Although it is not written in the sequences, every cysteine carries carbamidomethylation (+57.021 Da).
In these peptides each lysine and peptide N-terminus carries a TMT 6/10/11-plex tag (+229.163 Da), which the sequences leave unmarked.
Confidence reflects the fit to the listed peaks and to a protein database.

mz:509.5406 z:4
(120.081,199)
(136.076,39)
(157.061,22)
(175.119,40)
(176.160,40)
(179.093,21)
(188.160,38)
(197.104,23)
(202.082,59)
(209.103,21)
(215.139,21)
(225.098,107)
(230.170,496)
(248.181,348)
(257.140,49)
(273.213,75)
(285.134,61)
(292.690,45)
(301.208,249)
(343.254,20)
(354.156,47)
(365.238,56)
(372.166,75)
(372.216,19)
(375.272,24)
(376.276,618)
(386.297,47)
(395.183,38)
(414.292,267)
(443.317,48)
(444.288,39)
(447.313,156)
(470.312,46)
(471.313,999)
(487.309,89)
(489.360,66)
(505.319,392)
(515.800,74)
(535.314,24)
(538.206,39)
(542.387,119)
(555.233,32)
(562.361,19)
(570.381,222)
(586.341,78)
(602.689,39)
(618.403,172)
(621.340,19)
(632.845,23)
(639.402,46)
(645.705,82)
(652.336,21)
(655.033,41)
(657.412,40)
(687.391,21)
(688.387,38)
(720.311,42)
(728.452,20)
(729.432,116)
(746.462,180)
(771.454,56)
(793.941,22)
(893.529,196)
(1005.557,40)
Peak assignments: {"immonium F": 120.081, "internal SH-28": 197.104, "internal SN": 202.082, "internal SH": 225.098, "intact tag": 230.170, "internal HF-28": 257.140, "a1": 273.213, "internal HF": 285.134, "b1": 301.208, "internal FSH-18": 354.156, "internal FSH": 372.166, "y1": 376.276, "a2": 386.297, "b2": 414.292, "a3": 443.317, "b3": 471.313, "y2-18": 487.309, "y2": 505.319, "y6^2": 515.800, "a4": 542.387, "b4": 570.381, "y3": 618.403, "y8^2": 632.845, "b5-18": 639.402, "b5": 657.412, "y4-18": 728.452, "y4-17": 729.432, "y4": 746.462, "b6": 771.454, "y5": 893.529, "b8": 1005.557}
Peptide call: ALGVSNFSHFQIEK (confidence 0.99)
Modifications: only the fixed ones; Backbone bonds with an ion: 12 of 13; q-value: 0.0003; Organism: Homo sapiens; Neutral mass: 2034.133 Da; Order not shown by the fragments: F7-S8

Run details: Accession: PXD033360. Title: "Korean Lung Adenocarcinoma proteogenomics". The sample is from Homo sapiens. Sample details: material: lung tissue; clinical group: never-smoker lung adenocarcinoma without EGFR or ALK alteration; extract: tryptic peptides, high-pH reversed-phase fraction, global proteome; fraction: 18. Peptides were generated by digestion with trypsin. Recorded with HCD fragmentation (instrument: Q Exactive).